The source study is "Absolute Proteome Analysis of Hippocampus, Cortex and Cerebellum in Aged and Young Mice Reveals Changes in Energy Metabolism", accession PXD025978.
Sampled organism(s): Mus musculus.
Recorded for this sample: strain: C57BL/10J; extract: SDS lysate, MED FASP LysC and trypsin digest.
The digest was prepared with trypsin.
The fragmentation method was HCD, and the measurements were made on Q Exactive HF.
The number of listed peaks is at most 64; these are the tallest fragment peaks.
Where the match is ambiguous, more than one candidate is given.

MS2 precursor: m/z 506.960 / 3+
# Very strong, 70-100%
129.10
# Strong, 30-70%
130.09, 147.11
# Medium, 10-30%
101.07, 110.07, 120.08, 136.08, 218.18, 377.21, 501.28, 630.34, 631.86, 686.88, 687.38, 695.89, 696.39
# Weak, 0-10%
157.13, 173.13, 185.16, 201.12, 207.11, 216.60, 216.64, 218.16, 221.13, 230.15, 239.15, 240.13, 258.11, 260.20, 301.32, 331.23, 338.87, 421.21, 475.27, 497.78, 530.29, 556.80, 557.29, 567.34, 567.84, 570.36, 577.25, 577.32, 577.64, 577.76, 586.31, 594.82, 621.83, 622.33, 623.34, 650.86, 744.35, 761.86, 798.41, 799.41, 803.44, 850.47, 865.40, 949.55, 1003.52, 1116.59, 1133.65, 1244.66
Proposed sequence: KQEALVARYEALK [high]
PTMs: none
Backbone bonds with an ion: 10 of 12
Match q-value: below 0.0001
Source protein: Spectrin alpha chain, non-erythrocytic 1 (Sptan1, P16546)
Location: 758-770
Taxon: Mus musculus
Observed mass: 1517.858 Da
Labelled peaks:
m/z 147.11: y1 +K
m/z 260.20: y2 +L
m/z 331.23: y3 +A
m/z 623.34: y5 +YE
m/z 850.47: y7 +AR
m/z 949.55: y8 +V
m/z 475.27: y8²⁺
m/z 1133.65: y10 +AL
m/z 567.34: y10²⁺
m/z 631.86: y11²⁺ +E
m/z 695.89: y12²⁺ +Q
m/z 530.29: b9²⁺
m/z 594.82: b10²⁺ +E
m/z 630.34: b11²⁺ +A
m/z 686.88: b12²⁺ +L
m/z 129.10: y1-H2O
m/z 130.09: y1-NH3
m/z 687.38: y12-NH3²⁺
m/z 239.15: b2-H2O
m/z 240.13: b2-NH3
m/z 120.08: b2-H2O²⁺
m/z 586.31: b10-NH3²⁺
m/z 621.83: b11-NH3²⁺
m/z 501.28: p-NH3³⁺
m/z 258.11: internal-QE
m/z 101.07: immonium Q
m/z 136.08: immonium Y
m/z 567.84: y10²⁺ 13C
m/z 622.33: b11-NH3²⁺ 13C
m/z 696.39: y12²⁺ 13C